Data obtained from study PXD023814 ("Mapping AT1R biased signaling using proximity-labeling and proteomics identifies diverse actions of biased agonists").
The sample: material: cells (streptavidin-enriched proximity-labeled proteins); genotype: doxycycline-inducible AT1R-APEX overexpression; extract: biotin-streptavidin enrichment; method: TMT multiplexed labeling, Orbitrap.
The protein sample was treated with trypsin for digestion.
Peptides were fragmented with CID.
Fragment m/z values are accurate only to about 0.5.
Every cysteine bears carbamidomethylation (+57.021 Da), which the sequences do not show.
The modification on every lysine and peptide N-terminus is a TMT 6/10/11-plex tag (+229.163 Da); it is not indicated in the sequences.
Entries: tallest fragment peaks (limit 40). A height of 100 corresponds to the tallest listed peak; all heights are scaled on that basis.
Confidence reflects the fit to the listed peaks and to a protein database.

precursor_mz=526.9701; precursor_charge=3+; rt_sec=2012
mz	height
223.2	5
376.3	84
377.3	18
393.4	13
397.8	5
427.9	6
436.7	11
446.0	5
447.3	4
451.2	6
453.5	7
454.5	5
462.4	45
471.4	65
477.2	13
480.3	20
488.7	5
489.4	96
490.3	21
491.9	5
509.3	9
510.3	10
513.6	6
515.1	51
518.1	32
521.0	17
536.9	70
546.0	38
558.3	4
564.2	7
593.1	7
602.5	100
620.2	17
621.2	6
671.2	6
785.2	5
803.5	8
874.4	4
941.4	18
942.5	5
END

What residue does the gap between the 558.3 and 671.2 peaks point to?
Observed 112.9, residue mass 113.1, matched to leucine or isoleucine (L/I).

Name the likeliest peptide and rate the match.
AADALNSSMLK
Assignment confidence: high, 99%

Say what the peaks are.
602.5 = b10(2+), 489.4 = y2, 376.3 = y1, 536.9 = b9-H2O(2+), 471.4 = b8-H2O(2+) or y2-H2O, 546.0 = b9(2+), 490.3 = y2 iso1, 480.3 = b8(2+), 377.3 = y1 iso1, 941.4 = b8-H2O, 521.0 = precursor-H2O(3+), 620.2 = y3, 393.4 = b6(2+), 436.7 = b7(2+), 671.2 = b5, 427.9 = b7-H2O(2+), 621.2 = y3 iso1, 942.5 = b8-H2O iso1, 397.8 = y5(2+), 785.2 = b6, 558.3 = b4

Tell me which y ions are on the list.
y1, y2, y3 and y5.

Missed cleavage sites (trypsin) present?
No.